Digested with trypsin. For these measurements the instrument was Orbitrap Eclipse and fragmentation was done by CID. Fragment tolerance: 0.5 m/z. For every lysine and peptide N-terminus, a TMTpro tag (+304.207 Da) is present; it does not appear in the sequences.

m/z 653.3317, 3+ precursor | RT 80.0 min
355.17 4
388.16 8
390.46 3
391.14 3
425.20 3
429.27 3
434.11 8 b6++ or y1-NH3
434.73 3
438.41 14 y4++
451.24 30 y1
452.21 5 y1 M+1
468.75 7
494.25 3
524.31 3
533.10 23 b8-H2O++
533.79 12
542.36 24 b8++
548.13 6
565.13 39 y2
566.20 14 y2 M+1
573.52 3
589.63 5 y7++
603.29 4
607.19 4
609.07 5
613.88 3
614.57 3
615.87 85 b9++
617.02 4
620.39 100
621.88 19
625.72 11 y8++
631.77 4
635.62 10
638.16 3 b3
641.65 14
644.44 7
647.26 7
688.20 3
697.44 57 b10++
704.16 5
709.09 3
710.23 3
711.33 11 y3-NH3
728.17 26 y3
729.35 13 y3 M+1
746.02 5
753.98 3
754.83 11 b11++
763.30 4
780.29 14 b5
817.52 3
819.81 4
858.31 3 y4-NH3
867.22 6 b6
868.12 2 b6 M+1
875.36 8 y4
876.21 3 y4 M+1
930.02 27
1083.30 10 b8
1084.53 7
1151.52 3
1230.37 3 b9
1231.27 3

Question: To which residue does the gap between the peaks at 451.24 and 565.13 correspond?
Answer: The match is asparagine (N): gap 113.89, residue mass 114.04.

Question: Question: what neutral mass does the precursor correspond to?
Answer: Neutral mass = 3 × (m/z − 1.00728) = 1956.973 Da.

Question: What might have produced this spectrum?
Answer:
#1 AM[Oxidation]DAASSEFYNK (confident)

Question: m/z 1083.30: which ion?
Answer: The identity of the m/z 1083.30 peak is b8: the first 8 residues (AMDAASSE), charge 1+.